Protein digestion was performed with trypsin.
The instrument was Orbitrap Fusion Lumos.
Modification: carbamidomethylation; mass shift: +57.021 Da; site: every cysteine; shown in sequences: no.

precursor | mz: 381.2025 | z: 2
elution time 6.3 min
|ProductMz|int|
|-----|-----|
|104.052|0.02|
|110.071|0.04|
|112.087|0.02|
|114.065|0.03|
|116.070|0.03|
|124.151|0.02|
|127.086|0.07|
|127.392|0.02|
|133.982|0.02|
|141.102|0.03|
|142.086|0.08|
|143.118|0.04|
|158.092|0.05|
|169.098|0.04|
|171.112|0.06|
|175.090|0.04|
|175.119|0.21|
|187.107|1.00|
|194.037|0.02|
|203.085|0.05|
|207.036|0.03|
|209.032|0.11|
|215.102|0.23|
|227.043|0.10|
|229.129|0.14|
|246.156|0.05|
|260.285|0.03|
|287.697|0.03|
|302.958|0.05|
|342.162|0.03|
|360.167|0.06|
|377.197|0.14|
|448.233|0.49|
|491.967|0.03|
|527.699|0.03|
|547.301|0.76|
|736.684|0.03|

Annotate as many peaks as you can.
{"M immonium": 104.052, "R-NH3 immonium": 112.087, "internal VA-CO": 143.118, "y1-NH3": 158.092, "internal VA": 171.112, "internal AM-CO": 175.090, "y1": 175.119, "a2": 187.107, "internal AM": 203.085, "b2": 215.102, "y2-NH3": 229.129, "y2": 246.156, "y3-NH3": 360.167, "y3": 377.197, "y4": 448.233, "y5": 547.301}

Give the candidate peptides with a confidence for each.
* DVVAMAR (confident)

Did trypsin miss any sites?
Missed sites: 0.

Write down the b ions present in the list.
b2.